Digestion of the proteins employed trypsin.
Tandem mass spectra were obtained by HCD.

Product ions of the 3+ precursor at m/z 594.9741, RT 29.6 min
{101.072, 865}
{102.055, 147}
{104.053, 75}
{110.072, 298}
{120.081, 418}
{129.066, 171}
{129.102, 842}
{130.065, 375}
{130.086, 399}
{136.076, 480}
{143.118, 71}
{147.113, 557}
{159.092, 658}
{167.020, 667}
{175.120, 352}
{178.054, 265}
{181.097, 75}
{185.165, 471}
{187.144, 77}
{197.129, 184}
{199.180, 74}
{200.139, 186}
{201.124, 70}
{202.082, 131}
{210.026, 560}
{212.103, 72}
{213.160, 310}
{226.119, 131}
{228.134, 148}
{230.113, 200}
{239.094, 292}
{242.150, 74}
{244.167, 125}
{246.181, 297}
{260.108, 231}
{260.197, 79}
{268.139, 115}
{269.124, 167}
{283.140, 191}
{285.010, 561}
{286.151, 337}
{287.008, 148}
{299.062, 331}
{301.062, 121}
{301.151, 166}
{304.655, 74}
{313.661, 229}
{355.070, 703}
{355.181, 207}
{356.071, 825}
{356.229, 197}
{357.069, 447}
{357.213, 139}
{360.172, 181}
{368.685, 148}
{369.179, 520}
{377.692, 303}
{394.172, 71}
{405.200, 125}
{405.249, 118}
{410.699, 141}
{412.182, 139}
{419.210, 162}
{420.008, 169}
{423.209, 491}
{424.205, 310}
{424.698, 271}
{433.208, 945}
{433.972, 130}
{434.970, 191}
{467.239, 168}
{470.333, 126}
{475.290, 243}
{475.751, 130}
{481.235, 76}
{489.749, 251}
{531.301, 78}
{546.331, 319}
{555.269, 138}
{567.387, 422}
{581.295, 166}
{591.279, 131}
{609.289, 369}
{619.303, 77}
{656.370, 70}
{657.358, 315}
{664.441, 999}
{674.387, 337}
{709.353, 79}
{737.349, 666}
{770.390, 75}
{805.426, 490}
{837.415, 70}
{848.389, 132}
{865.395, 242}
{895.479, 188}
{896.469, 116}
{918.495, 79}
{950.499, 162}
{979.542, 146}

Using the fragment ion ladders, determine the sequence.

Given a precursor m/z of 594.9741 and a charge of 3+, the neutral mass equals 1781.900 Da.

Take water plus a proton (19.018) as the start and read the y series from the C-terminus:
y1 147.113: +128.095 = K
y2 246.181: +99.068 = V
y4 475.290: +229.109 = a gap, perhaps Q + T
y5 546.331: +71.041 = A
y6 674.387: +128.056 = Q
y7 805.426: +131.039 = M
y8 918.495: +113.069 = L/I
From the last y ion to the intact peptide (MH+): 864.41 = a gap that this step does not resolve

b series read N-terminus first; origin at a proton (1.007):
b2 286.151: +285.144 = a gap, perhaps E + R, or V + W
b3 423.209: +137.058 = H
b4 609.289: +186.080 = W
b5 737.349: +128.060 = Q
b6 865.395: +128.046 = Q

That gives {285.144}HWQQLMQA{229.109}VK; these steps do not settle the rest. L = Leu or Ile.

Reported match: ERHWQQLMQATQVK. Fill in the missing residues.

285.144 = ER (calculated 285.144)
229.109 = TQ (calculated 229.106)
Its calculated mass is 1781.900 Da, and the precursor gives 1781.900.

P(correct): 0.99
Peak identities: {"y1": 147.113, "y2": 246.181, "y4": 475.290, "y5": 546.331, "y6": 674.387, "y7": 805.426, "y8": 918.495, "b2": 286.151, "b3": 423.209, "b4": 609.289, "b5": 737.349, "b5^2": 369.179, "b6": 865.395, "b6^2": 433.208, "b7^2": 489.749, "b8^2": 555.269, "b9^2": 619.303, "y1-H2O": 129.102, "y1-NH3": 130.086, "y3-H2O": 356.229, "y3-NH3": 357.213, "y6-H2O": 656.370, "y6-NH3": 657.358, "b2-H2O": 268.139, "b2-NH3": 269.124, "b3-H2O": 405.200, "b4-H2O": 591.279, "b5-H2O^2": 360.172, "b6-NH3": 848.389, "b6-H2O^2": 424.205, "b6-NH3^2": 424.698, "b7-NH3^2": 481.235, "a1": 102.055, "a4": 581.295, "a5": 709.353, "a6": 837.415, "internal QAT-H2O": 283.140, "internal QAT": 301.151, "Imm-Q": 101.072, "Imm-M": 104.053, "Imm-H": 110.072, "Imm-W": 159.092}